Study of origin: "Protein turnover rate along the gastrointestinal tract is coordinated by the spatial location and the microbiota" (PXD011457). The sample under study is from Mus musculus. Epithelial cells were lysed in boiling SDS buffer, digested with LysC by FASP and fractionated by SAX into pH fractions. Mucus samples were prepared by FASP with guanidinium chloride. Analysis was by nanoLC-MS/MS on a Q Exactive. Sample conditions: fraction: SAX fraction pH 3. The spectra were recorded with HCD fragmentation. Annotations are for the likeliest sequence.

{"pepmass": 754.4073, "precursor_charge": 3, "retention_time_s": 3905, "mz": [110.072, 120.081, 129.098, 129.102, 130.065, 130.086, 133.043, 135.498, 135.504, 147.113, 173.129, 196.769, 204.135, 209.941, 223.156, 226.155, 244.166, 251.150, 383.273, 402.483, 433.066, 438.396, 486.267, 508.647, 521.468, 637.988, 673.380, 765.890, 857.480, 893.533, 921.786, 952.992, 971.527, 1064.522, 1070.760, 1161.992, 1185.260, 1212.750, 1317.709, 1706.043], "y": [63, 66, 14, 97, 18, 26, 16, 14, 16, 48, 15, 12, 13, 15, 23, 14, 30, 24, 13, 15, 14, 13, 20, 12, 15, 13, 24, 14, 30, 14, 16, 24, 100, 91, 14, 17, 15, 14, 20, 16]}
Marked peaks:
* 147.11 = y_1 +K
* 244.17 = y_2 +P
* 673.38 = y_5 +C(cam)RI
* 1064.52 = y_8 +FED
* 857.48 = b_9
* 971.53 = b_10 +N
* 486.27 = b_10^2
* 952.99 = b_17^2
* 129.10 = y_1-18
* 130.09 = y_1-17
* 226.16 = y_2-18
* 120.08 = immonium F
* 133.04 = immonium C(cam)
Rank 1: LGIRASSTANLIFEDC(cam)RIPK
Certainty: 0.90
Not ruled out: none
Molecular formula: C98H165N29O30S | Error: +0.1 ppm | Cleavages seen: 7 of 19 | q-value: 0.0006 | From protein: Short-chain specific acyl-CoA dehydrogenase, mitochondrial (Acads, Q07417) | Taxon: Mus musculus | Neutral mass: 2260.200 Da